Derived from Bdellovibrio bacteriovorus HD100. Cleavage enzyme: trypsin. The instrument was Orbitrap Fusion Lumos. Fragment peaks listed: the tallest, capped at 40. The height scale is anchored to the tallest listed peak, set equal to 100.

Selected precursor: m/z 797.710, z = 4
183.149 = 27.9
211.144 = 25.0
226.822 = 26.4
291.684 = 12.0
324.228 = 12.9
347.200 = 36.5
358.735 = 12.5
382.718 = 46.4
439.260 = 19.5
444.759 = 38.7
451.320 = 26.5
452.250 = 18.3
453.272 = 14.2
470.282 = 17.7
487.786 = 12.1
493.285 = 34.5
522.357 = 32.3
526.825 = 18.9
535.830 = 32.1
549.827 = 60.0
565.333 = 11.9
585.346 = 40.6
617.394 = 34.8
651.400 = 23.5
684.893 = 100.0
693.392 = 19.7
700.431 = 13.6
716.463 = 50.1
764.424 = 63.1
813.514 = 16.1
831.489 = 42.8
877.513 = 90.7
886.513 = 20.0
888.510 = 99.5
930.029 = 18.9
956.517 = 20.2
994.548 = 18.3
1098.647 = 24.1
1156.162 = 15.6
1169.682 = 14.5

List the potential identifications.
[TMTpro]-M[Oxidation]LQALPLIESGAADK[TMTpro]FNLEAK[TMTpro]
Conf.: almost certain

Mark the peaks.
b5+: 877.51
b4+: 764.42
y2+: 522.36
y1+: 451.32
y3+: 651.40
y11++: 886.51
b3+: 693.39
y12++: 930.03
b1+: 452.25
y13++: 994.55
b5-CH4SO+: 813.51
y16++: 1156.16
internal PLIE: 453.27
b4-CH4SO+: 700.43
internal LPL: 324.23
b2+: 565.33

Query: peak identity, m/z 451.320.
m/z 451.320, ion y1+, the last residue (K), charge 1+.

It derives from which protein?
Asparaginase (Bd2485, Q6MKB9), residues 81 to 101.

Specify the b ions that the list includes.
b1, b2, b3, b4 and b5.